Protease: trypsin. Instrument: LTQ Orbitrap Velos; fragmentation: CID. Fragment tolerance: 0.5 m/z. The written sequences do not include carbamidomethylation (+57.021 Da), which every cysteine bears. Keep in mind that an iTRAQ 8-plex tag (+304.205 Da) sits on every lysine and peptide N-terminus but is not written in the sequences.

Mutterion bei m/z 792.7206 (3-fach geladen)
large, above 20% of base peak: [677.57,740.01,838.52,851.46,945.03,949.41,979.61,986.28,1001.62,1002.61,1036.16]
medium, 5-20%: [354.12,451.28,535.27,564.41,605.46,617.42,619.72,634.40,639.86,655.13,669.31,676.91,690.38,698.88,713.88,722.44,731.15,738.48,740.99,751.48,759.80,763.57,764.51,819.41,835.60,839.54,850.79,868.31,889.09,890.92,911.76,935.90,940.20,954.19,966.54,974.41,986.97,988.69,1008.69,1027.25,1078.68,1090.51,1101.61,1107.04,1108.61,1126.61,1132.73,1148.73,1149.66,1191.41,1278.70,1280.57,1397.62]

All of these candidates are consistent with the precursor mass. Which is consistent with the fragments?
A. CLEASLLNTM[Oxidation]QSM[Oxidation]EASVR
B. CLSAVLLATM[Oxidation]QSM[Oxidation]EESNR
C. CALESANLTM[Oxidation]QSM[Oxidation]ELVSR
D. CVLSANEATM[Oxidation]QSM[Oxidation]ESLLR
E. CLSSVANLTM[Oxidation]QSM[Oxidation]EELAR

Final answer: D, CVLSANEATM[Oxidation]QSM[Oxidation]ESLLR. Matched b and y fragment ions: 2 for A, 4 for B, 0 for C, 14 for D and 9 for E.

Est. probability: 0.99
Labelled peaks:
564.41 b2
617.42 y5
677.57 b3
690.38 b10-H2O^2+
763.57 b11^2+
764.51 y6 or b4
835.60 b5
850.79 y15^2+
851.46 y7
945.03 b14^2+
979.61 y8
988.69 b15^2+
1036.16 b16-H2O^2+
1078.68 b7
1101.61 b17^2+
1108.61 y9-H2O
1126.61 y9
1149.66 b8